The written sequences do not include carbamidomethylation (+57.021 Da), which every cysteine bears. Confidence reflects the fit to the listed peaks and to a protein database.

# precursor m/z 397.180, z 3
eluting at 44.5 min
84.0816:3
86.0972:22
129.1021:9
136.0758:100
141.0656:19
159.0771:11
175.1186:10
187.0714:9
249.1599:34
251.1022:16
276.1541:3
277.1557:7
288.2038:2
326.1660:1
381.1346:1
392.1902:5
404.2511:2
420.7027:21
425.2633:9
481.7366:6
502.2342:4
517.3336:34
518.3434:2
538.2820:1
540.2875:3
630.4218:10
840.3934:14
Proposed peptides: {"ADYGDQDHLR": "99%"}
Elemental formula: C49H72N16O19
Monoisotopic mass: 1188.5160 Da
Intensity explained: 59%
Cleavages seen: 7 of 9
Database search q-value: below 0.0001
Source protein: N5-carboxyaminoimidazole ribonucleotide synthase (purK, Q88C48)
Location: 46-55
Precursor neutral mass: 1188.518 Da
Residues whose order the peaks leave open: A1-D2, D5-Q6
Annotation:
m/z 86.0972: imm(L/I)
m/z 136.0758: imm(Y)
m/z 159.0771: a2
m/z 175.1186: y1
m/z 187.0714: b2
m/z 288.2038: y2
m/z 326.1660: y5-NH3++
m/z 392.1902: y6++
m/z 420.7027: y7++
m/z 425.2633: y3
m/z 502.2342: y8++
m/z 540.2875: y4
m/z 840.3934: y7

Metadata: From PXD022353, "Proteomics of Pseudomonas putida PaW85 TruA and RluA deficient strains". The sample was taken from Pseudomonas putida KT2440. Experimental condition: strain: PaW85 (KT2440 isogenic); material: whole cells; genotype: rluA deletion; medium: M9 glucose + casamino acids; time: mid-log phase. The proteins underwent trypsin digestion. MS instrument: LTQ Orbitrap XL.